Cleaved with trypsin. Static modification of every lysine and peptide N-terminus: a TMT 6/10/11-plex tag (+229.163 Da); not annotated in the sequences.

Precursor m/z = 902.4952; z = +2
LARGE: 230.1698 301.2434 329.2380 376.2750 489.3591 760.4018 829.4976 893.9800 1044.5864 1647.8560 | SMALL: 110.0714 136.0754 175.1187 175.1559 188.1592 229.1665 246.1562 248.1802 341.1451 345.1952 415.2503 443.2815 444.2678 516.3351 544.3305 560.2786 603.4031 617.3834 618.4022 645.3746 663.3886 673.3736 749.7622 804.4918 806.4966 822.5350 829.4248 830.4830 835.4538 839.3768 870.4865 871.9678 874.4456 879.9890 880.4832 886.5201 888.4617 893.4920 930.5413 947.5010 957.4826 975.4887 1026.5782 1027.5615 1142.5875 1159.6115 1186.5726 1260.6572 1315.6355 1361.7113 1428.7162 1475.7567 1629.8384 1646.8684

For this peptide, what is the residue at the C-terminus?
Residue: lysine (K).

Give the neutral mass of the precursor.
M = (m/z − 1.00728) × 2 = 1802.976 Da.

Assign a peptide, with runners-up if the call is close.
VNTTN[Deamidated]NTPNEIK (prob. 0.99)

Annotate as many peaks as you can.
376.2750 [y1], 489.3591 [y2], 618.4022 [y3], 829.4976 [y5], 930.5413 [y6], 1044.5864 [y7], 1159.6115 [y8], 1260.6572 [y9], 1361.7113 [y10], 1475.7567 [y11], 329.2380 [b1], 443.2815 [b2], 544.3305 [b3], 645.3746 [b4], 760.4018 [b5], 874.4456 [b6], 975.4887 [b7], 1315.6355 [b10], 1428.7162 [b11], 1026.5782 [y7-H2O], 1027.5615 [y7-NH3], 1142.5875 [y8-NH3], 957.4826 [b7-H2O], 301.2434 [a1], 516.3351 [a3], 617.3834 [a4], 947.5010 [a7], 893.4920 [prec-H2O 2+], 893.9800 [prec-NH3 2+], 341.1451 [internal PNE], 230.1698 [whole tag]

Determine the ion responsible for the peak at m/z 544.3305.
The peak at m/z 544.3305 is the ion b3, which here means the first 3 residues (VNT), charge 1+.

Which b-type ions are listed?
b1, b2, b3, b4, b5, b6, b7, b10 and b11.

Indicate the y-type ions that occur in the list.
y1, y2, y3, y5, y6, y7, y8, y9, y10 and y11.